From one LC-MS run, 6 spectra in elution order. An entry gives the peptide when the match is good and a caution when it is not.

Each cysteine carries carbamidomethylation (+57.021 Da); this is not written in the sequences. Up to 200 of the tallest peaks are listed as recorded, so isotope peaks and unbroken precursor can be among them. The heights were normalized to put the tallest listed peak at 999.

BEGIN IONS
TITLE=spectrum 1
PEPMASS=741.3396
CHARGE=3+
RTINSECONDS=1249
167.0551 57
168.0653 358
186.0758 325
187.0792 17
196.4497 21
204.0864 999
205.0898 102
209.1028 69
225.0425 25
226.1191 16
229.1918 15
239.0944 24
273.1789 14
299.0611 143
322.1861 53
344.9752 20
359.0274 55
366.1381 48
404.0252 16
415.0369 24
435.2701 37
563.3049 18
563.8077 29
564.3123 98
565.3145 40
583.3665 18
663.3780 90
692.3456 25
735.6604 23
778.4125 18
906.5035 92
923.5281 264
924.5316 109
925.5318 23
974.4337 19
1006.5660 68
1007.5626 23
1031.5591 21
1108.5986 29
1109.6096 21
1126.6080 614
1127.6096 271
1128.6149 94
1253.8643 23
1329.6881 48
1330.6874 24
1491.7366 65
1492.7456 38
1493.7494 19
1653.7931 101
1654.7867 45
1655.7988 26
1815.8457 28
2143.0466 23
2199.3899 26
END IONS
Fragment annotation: no assignments
Top hit: unknown

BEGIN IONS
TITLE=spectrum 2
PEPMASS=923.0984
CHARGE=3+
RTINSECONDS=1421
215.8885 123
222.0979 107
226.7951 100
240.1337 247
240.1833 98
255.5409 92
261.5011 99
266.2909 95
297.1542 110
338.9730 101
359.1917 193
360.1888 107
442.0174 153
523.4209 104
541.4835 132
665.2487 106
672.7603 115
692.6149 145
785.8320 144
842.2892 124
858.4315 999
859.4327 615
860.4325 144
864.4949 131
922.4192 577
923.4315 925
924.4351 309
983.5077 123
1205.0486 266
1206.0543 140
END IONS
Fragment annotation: no assignments
Top hit: none found

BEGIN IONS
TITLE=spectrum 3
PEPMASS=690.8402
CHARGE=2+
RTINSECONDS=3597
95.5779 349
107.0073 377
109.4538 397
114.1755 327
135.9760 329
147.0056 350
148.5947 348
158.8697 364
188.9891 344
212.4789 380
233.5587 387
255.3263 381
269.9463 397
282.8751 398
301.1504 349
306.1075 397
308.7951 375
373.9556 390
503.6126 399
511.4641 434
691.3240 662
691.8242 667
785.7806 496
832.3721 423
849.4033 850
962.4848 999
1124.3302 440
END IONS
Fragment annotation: no assignments
Top hit: no reliable match

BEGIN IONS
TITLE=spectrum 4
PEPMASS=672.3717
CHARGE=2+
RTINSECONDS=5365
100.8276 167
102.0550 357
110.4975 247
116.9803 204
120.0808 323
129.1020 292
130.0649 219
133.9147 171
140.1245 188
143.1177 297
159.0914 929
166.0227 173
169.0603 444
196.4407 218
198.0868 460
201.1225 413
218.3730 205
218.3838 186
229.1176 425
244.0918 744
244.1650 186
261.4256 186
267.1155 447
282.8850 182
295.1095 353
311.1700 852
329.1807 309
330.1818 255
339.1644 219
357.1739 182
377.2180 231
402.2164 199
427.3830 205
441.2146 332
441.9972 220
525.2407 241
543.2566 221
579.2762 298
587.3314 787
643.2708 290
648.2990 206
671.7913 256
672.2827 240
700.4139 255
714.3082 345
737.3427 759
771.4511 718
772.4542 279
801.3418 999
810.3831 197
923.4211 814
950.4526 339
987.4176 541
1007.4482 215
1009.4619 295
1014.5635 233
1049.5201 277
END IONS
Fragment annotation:
587.3314  y5
700.4139  y6 +L
771.4511  y7 +A
1014.5635  y10 +GSV
229.1176  b2 +VE
402.2164  y3-NH3
201.1225  a2
102.0550  immonium E
772.4542  y7 isotope
Top hit: VETGSVALPAIMR
P(correct): 90%
Competing matches: none
Modifications: none
Explained intensity: 18%
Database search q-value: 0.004
Protein: Talin 1 (TLN1, A0A671YKR0)
Location: 449-461
Stretches of unproven order: V1-E2, G4-V6, P9-R13

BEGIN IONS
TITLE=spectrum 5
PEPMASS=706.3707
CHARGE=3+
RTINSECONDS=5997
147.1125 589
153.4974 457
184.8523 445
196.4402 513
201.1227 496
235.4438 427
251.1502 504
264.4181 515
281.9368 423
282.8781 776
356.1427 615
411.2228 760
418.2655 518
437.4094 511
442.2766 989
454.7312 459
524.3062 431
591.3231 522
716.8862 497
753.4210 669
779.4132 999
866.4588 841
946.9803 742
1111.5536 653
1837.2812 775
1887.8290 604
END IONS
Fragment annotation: no assignments
Top hit: unknown

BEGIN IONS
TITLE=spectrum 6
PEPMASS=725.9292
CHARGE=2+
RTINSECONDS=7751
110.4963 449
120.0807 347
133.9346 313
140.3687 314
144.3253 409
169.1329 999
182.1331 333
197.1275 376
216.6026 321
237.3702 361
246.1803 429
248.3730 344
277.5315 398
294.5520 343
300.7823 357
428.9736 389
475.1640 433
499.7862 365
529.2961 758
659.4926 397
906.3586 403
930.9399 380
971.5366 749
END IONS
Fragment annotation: no assignments
Top hit: none found

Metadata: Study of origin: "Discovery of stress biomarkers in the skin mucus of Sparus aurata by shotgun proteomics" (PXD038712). Organism of origin: Sparus aurata. Recorded for this sample: material: skin mucus; treatment: hypoxia. Protease for the digest: trypsin. The spectra were recorded on Q Exactive.